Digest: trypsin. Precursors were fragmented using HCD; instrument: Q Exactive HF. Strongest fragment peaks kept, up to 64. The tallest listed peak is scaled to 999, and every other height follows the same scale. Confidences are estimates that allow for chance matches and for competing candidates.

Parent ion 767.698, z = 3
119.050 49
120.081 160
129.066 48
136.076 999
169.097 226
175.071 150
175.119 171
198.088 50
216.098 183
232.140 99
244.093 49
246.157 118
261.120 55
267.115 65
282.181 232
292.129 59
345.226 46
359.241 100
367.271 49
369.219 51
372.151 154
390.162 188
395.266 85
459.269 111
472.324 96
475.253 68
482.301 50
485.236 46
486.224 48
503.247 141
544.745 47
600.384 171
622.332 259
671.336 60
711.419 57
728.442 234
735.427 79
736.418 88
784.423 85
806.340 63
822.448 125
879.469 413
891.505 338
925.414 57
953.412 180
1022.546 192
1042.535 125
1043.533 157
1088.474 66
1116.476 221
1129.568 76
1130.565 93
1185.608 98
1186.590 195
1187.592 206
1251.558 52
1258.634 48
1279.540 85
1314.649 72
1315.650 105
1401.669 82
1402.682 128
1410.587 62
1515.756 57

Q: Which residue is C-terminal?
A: Arginine (R)

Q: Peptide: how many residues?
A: It contains 18 residues.

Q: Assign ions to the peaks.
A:
- 175.119: y1
- 246.157: y2
- 359.241: y3
- 472.324: y4
- 600.384: y5
- 728.442: y6
- 891.505: y7
- 1022.546: y8
- 1185.608: y9
- 806.340: b7
- 953.412: b8
- 1116.476: b9
- 1279.540: b10
- 1410.587: b11
- 711.419: y6-NH3
- 925.414: a8
- 1088.474: a9
- 292.129: internal YQ
- 120.081: F immonium
- 136.076: Y immonium

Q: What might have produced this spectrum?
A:
* YDNRGEAFYYMYQQILAR, 0.99

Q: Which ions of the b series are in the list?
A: b7, b8, b9, b10 and b11.

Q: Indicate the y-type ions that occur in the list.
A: y1, y2, y3, y4, y5, y6, y7, y8 and y9.

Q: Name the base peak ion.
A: For m/z 136.076, the assignment is Y immonium: the immonium ion of tyrosine.